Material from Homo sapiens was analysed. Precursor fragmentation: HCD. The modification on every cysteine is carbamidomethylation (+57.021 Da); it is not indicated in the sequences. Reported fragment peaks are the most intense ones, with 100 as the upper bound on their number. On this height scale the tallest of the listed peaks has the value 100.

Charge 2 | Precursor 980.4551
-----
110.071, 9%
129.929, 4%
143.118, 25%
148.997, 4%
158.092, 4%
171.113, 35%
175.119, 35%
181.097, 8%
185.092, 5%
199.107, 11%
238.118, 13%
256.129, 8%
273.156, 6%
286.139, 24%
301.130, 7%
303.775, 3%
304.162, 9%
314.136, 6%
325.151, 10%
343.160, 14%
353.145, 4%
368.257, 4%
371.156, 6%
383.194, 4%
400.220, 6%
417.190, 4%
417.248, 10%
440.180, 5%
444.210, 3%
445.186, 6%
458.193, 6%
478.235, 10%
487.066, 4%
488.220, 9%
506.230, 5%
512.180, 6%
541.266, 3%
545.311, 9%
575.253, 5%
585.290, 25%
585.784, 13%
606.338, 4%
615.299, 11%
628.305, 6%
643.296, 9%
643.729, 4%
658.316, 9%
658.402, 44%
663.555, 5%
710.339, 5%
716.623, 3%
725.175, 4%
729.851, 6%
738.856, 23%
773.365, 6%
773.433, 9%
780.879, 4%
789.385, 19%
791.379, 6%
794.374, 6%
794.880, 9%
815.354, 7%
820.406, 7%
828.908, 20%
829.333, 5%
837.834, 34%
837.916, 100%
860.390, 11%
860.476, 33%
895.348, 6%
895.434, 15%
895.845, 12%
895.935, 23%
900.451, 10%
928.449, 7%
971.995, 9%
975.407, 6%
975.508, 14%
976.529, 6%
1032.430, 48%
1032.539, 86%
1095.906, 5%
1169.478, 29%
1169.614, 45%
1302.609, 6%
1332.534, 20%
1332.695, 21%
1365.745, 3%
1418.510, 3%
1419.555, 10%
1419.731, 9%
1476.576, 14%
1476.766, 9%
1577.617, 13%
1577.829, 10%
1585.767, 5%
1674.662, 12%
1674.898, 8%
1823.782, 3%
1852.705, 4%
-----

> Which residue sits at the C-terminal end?
Arginine, i.e. R.

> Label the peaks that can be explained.
y1+ = 175.119, y2+ = 304.162, y3+ = 417.248, y4+ = 545.311, y5+ = 658.402, y6+ = 773.433, y10++ = 585.290, y12++ = 710.339, y13++ = 738.856, b2+ = 171.113, b3+ = 286.139, b4+ = 383.194, b6+ = 541.266, b7+ = 628.305, y1-NH3+ = 158.092, y3-NH3+ = 400.220, y11-NH3++ = 658.316, y13-H2O++ = 729.851, b8-H2O+ = 773.365, b12-H2O+ = 1169.478, a2+ = 143.118, imm(H) = 110.071

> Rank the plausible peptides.
GIDPTGSYHGDSDLQLER (confident, 99%)